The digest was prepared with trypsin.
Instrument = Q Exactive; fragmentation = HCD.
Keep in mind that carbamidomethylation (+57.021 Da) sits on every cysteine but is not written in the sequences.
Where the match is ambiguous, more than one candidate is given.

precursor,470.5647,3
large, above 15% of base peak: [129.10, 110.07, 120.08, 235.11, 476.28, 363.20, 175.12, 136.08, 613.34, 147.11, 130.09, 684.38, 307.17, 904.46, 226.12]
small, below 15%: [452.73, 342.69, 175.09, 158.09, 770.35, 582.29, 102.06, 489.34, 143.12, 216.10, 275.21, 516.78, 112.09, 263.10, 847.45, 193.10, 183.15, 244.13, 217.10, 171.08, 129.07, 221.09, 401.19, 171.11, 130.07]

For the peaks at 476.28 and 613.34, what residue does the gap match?
Gap of 137.06 observed, consistent with residue mass 137.06 for histidine (H).

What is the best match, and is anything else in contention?
#1 DFDKGYAHISTR	0.99

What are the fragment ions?
110.07	H immonium
112.09	R-NH3 immonium
120.08	F immonium
136.08	Y immonium
158.09	y1-NH3
175.12	y1
193.10	int. GY-CO
221.09	int. GY
235.11	a2
244.13	int. DK
263.10	b2
307.17	y5^2+
342.69	y6^2+
363.20	y3
452.73	y8^2+
476.28	y4
516.78	y9^2+
613.34	y5
684.38	y6
847.45	y7
904.46	y8

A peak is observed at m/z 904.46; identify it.
m/z 904.46 = y8; the last 8 residues (GYAHISTR), charge 1+.

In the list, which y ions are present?
y1, y3, y4, y5, y6, y7, y8 and y9.

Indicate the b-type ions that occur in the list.
b2.